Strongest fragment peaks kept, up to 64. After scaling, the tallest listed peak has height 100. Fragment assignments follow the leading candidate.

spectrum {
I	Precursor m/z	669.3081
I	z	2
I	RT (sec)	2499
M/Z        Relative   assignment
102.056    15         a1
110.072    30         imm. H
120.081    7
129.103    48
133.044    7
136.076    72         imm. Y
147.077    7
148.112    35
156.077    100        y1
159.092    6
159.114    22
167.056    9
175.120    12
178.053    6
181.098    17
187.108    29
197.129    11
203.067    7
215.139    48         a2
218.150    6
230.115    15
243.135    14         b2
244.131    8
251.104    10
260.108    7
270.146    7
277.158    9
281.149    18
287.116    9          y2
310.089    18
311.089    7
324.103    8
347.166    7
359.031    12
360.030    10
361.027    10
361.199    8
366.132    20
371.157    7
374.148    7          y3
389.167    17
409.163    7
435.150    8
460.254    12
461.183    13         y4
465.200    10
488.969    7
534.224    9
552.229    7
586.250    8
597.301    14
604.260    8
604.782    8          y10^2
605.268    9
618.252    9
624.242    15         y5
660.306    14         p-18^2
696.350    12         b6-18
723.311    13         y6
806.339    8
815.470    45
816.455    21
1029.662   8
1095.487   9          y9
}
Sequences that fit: {"EIEDKVYSSMH": 0.99}
Modified residues: none
Chemical formula: C57H88N14O21S
Precursor mass error: +3.5 ppm
Share of listed intensity explained: 38%
Backbone bonds with an ion: 8 of 10
Specificity: one end was not made by the enzyme

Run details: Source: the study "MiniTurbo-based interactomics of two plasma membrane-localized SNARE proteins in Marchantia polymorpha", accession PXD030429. Species of origin: Marchantia polymorpha. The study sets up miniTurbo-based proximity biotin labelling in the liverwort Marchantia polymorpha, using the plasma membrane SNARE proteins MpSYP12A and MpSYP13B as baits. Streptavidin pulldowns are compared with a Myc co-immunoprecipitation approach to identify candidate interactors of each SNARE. Protease for the digest: trypsin. MS instrument: Q Exactive | fragmentation: HCD.